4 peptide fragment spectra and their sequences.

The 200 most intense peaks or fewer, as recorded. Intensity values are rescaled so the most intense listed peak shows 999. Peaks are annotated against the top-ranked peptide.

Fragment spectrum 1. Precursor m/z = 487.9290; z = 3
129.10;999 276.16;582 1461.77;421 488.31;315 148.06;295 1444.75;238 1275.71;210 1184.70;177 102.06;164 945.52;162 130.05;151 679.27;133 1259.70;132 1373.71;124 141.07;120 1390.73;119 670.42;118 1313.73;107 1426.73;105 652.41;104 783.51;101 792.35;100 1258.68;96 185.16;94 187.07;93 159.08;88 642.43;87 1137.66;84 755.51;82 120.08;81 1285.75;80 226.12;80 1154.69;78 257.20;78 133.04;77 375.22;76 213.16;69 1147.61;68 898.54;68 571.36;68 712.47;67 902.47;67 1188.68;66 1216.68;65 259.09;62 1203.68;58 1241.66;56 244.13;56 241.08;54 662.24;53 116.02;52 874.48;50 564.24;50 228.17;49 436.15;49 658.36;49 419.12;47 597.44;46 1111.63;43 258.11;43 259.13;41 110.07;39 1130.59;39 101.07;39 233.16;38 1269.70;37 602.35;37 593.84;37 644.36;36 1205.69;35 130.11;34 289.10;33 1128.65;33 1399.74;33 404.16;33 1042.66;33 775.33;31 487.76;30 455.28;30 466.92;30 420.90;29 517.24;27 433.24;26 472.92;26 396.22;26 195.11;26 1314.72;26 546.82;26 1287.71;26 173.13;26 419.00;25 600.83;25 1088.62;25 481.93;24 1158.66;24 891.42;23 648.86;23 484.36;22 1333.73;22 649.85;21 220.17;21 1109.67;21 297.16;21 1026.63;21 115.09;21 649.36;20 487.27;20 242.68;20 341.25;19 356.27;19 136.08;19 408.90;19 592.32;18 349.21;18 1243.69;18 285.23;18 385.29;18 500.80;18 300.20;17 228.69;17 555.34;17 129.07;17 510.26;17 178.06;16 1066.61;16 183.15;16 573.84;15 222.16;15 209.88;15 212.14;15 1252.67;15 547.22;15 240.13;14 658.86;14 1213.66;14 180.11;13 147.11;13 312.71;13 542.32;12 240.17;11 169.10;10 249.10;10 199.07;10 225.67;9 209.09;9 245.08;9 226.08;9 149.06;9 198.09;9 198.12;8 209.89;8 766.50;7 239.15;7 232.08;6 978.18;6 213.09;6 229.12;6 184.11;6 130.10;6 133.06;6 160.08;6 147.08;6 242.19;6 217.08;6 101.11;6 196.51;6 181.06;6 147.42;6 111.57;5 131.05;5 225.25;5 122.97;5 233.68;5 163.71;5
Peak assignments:
| m/z | ion |
|---|---|
| 148.06 | y1 |
| 436.15 | y3 |
| 564.24 | y4 |
| 679.27 | y5 |
| 792.35 | y6 |
| 891.42 | y7 |
| 510.26 | y8 2+ |
| 1147.61 | y9 |
| 1275.71 | y10 |
| 1390.73 | y11 |
| 187.07 | b2 |
| 571.36 | b5 |
| 670.42 | b6 |
| 783.51 | b7 |
| 898.54 | b8 |
| 1026.63 | b9 |
| 130.05 | y1-H2O |
| 258.11 | y2-H2O |
| 259.09 | y2-NH3 |
| 419.12 | y3-NH3 |
| 547.22 | y4-NH3 |
| 662.24 | y5-NH3 |
| 775.33 | y6-NH3 |
| 1130.59 | y9-NH3 |
| 1258.68 | y10-NH3 |
| 1373.71 | y11-NH3 |
| 297.16 | b3-H2O |
| 652.41 | b6-H2O |
| 648.86 | b11-H2O 2+ |
| 159.08 | a2 |
| 642.43 | a6 |
| 755.51 | a7 |
| 481.93 | precursor-H2O 3+ |
| 1461.77 | precursor |
| 341.25 | internal KVL |
| 356.27 | internal KKV |
| 385.29 | internal KKK |
| 404.16 | internal DKC[Carbamidomethyl] |
| 484.36 | internal KKKV |
| 517.24 | internal LDKC[Carbamidomethyl] |
| 101.07 | Imm-Q |
| 101.11 | Imm-K |
| 102.06 | Imm-E |
| 133.04 | Imm-C(cam) |
| 131.05 | y1-H2O iso1 |
| 149.06 | y1 iso1 |
| 160.08 | a2 iso1 |
Proposed peptide: ADKKKVLDKC[Carbamidomethyl]QE
Certainty: 99%
Protein match: Heat shock 70 kDa protein 1A (HSPA1A, P0DMV8)
Taxon: Homo sapiens

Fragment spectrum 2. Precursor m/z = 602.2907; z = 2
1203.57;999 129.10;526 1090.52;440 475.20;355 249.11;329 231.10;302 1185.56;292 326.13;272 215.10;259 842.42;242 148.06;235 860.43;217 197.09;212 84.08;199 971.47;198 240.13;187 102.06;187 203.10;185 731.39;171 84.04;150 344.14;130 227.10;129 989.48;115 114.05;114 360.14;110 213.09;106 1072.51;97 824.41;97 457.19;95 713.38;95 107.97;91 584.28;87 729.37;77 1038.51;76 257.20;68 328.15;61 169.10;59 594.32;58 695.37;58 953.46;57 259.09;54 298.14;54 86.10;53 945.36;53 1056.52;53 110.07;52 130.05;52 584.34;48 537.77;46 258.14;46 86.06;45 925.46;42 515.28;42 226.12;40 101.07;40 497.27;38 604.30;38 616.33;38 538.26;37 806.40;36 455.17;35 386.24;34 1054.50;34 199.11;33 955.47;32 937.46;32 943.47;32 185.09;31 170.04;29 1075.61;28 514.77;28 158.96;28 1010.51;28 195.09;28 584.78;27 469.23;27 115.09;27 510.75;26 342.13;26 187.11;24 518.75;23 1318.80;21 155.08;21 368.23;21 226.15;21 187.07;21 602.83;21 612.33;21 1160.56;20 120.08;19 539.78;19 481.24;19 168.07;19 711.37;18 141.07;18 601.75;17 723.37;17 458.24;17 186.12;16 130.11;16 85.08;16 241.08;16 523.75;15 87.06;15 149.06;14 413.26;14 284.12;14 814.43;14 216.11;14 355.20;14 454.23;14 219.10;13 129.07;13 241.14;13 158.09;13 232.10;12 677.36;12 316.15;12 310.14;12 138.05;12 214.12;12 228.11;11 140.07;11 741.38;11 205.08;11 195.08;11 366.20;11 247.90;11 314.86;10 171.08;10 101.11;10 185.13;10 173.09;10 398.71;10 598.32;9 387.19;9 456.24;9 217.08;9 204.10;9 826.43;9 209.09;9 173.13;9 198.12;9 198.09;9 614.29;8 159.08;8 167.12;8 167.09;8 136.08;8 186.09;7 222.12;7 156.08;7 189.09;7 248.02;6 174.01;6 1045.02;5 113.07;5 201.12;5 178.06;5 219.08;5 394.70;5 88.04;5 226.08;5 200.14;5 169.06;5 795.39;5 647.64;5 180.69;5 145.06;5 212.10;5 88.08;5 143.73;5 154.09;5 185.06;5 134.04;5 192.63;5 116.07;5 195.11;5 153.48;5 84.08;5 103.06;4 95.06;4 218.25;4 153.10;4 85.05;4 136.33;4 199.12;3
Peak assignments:
| m/z | ion |
|---|---|
| 148.06 | y1 |
| 249.11 | y2 |
| 475.20 | y4 |
| 731.39 | y6 |
| 366.20 | y6 2+ |
| 860.43 | y7 |
| 989.48 | y8 |
| 1090.52 | y9 |
| 114.05 | b1 |
| 215.10 | b2 |
| 344.14 | b3 |
| 729.37 | b6 |
| 826.43 | b7 |
| 955.47 | b8 |
| 1056.52 | b9 |
| 130.05 | y1-H2O |
| 231.10 | y2-H2O |
| 360.14 | y3-H2O |
| 457.19 | y4-H2O |
| 713.38 | y6-H2O |
| 842.42 | y7-H2O |
| 971.47 | y8-H2O |
| 1072.51 | y9-H2O |
| 197.09 | b2-H2O |
| 326.13 | b3-H2O |
| 455.17 | b4-H2O |
| 711.37 | b6-H2O |
| 937.46 | b8-H2O |
| 469.23 | b8-H2O 2+ |
| 1038.51 | b9-H2O |
| 86.06 | a1 |
| 187.11 | a2 |
| 316.15 | a3 |
| 1203.57 | precursor |
| 199.11 | internal PE-CO |
| 209.09 | internal PE-H2O |
| 226.15 | internal KP |
| 227.10 | internal PE |
| 240.13 | internal EK-H2O |
| 241.08 | internal EE-H2O |
| 257.20 | internal KK |
| 258.14 | internal EK |
| 259.09 | internal EE |
| 310.14 | internal PET-H2O |
| 328.15 | internal PET |
| 355.20 | internal KPE |
| 368.23 | internal EKK-H2O |
| 386.24 | internal EKK |
| 387.19 | internal EEK |
| 456.24 | internal KPET |
| 515.28 | internal EEKK |
| 84.04 | Imm-E-H2O |
| 84.08 | Imm-K-NH3 |
| 101.11 | Imm-K |
| 102.06 | Imm-E |
| 85.05 | Imm-E-H2O iso1 |
| 85.08 | Imm-K-NH3 iso1 |
| 103.06 | Imm-E iso1 |
| 149.06 | y1 iso1 |
| 198.09 | b2-H2O iso1 |
| 216.11 | b2 iso1 |
| 228.11 | internal PE iso1 |
| 232.10 | y2-H2O iso1 |
| 241.14 | internal EK-H2O iso1 |
Proposed peptide: [Acetyl]-ATEEKKPETE
Certainty: 99%
Protein match: WD repeat-containing protein 5 (WDR5, P61964)
Taxon: Homo sapiens

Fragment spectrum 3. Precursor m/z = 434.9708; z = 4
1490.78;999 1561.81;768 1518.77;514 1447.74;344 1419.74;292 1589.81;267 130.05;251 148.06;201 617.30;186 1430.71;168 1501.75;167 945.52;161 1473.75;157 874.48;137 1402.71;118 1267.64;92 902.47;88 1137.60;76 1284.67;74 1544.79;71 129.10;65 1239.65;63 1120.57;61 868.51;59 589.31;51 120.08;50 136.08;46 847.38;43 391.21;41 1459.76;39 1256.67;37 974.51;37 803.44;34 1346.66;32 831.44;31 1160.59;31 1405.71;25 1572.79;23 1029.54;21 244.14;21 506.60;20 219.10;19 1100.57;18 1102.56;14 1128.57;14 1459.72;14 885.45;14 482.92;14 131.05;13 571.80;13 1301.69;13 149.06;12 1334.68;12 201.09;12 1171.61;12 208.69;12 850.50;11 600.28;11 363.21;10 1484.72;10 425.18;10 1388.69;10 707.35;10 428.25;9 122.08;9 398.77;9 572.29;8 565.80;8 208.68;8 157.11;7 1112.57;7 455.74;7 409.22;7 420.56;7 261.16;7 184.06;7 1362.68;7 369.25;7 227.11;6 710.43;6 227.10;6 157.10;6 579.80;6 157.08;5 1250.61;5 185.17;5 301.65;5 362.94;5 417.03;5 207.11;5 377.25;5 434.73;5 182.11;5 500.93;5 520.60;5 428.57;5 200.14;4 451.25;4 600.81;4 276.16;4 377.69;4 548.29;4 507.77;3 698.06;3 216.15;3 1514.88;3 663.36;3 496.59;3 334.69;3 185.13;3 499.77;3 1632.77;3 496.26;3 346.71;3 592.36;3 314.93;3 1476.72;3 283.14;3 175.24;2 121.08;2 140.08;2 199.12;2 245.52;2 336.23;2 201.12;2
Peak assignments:
| m/z | ion |
|---|---|
| 148.06 | y1 |
| 219.10 | y2 |
| 1120.57 | y9 |
| 1346.66 | y11 |
| 244.14 | b2 |
| 391.21 | b3 |
| 617.30 | b5 |
| 377.69 | b6 2+ |
| 455.74 | b7 2+ |
| 1137.60 | b9 |
| 1284.67 | b10 |
| 1447.74 | b11 |
| 1518.77 | b12 |
| 1589.81 | b13 |
| 130.05 | y1-H2O |
| 201.09 | y2-H2O |
| 1102.56 | y9-H2O |
| 227.11 | b2-NH3 |
| 600.28 | b5-NH3 |
| 1267.64 | b10-NH3 |
| 1430.71 | b11-NH3 |
| 1501.75 | b12-NH3 |
| 1572.79 | b13-NH3 |
| 216.15 | a2 |
| 363.21 | a3 |
| 589.31 | a5 |
| 1256.67 | a10 |
| 1419.74 | a11 |
| 1490.78 | a12 |
| 1561.81 | a13 |
| 227.10 | internal PE |
| 120.08 | Imm-F |
| 136.08 | Imm-Y |
| 121.08 | Imm-F iso1 |
| 131.05 | y1-H2O iso1 |
| 149.06 | y1 iso1 |
Proposed peptide: RSFPEHRARFYAAE
Certainty: 99%
Protein match: Serine/threonine-protein kinase Sgk3 (SGK3, Q96BR1)
Taxon: Homo sapiens

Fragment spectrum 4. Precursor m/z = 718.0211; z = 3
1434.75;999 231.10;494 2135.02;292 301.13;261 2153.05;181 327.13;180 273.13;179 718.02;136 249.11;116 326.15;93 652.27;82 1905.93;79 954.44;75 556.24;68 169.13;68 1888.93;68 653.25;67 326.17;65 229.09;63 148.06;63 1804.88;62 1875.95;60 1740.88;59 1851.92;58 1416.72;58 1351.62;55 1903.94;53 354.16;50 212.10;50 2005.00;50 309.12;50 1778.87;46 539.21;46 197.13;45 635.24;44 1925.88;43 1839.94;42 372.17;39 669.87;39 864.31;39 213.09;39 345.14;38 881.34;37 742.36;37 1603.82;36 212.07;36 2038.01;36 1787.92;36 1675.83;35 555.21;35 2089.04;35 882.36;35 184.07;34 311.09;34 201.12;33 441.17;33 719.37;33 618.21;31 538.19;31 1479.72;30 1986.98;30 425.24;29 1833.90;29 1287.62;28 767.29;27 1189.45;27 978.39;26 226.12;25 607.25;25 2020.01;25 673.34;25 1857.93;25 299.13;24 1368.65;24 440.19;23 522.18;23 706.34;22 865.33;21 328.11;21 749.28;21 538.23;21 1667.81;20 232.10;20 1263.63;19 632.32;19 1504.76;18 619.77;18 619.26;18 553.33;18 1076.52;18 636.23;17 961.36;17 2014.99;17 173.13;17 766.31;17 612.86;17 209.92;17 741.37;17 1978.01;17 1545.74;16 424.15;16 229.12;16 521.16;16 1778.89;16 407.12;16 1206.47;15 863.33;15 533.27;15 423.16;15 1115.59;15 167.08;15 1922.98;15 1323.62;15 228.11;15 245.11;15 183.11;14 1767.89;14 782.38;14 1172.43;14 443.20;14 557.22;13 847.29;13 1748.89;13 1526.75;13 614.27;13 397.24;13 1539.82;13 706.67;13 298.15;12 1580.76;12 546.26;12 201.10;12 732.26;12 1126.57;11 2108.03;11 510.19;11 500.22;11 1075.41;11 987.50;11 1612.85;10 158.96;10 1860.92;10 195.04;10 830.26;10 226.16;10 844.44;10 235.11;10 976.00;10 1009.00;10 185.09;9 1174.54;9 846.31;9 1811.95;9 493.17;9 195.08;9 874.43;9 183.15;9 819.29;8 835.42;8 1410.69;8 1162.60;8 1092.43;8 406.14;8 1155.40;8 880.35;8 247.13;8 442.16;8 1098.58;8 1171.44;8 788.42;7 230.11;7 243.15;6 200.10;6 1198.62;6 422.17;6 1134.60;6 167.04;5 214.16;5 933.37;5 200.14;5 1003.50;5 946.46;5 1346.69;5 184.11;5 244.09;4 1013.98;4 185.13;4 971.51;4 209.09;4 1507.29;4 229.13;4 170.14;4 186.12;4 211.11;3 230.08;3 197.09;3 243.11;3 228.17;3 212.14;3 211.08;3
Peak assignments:
| m/z | ion |
|---|---|
| 148.06 | y1 |
| 249.11 | y2 |
| 673.34 | y6 |
| 1198.62 | y10 |
| 1410.69 | y12 |
| 1851.92 | y17 |
| 2014.99 | y18 |
| 301.13 | b2 |
| 372.17 | b3 |
| 443.20 | b4 |
| 500.22 | b5 |
| 614.27 | b6 |
| 742.36 | b7 |
| 954.44 | b9 |
| 546.26 | b10 2+ |
| 619.77 | b11 2+ |
| 1351.62 | b12 |
| 1479.72 | b13 |
| 1675.83 | b15 |
| 1804.88 | b16 |
| 1903.94 | b17 |
| 2005.00 | b18 |
| 231.10 | y2-H2O |
| 1346.69 | y12-CH4SO |
| 1787.92 | y17-CH4SO |
| 1833.90 | y17-H2O |
| 354.16 | b3-H2O |
| 1174.54 | b11-CH4SO |
| 1287.62 | b12-CH4SO |
| 1740.88 | b16-CH4SO |
| 1839.94 | b17-CH4SO |
| 1986.98 | b18-H2O |
| 273.13 | a2 |
| 1323.62 | a12 |
| 1875.95 | a17 |
| 718.02 | precursor 3+ |
| 1076.52 | precursor 2+ |
| 200.10 | internal AAG |
| 243.11 | internal AGN |
| 326.17 | internal PVE |
| 425.24 | internal PVEV |
| 232.10 | y2-H2O iso1 |
Proposed peptide: HYAAGNKPDHM[Oxidation]IKPVEVTE
Certainty: 99%
Protein match: UDP-N-acetylglucosamine--peptide N-acetylglucosaminyltransferase 110 kDa subunit (OGT, O15294)
Taxon: Homo sapiens

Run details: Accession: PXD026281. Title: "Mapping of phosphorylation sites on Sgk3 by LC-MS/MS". Sample from Homo sapiens. Experimental condition: strain: HEK 293T cells (expression host); material: purified recombinant Sgk3 protein; extract: GluC digest. Digestion of the proteins employed Glu-C. Recorded on Q Exactive. Processing: isotope clusters collapsed and converted to charge 1; other peaks left as measured.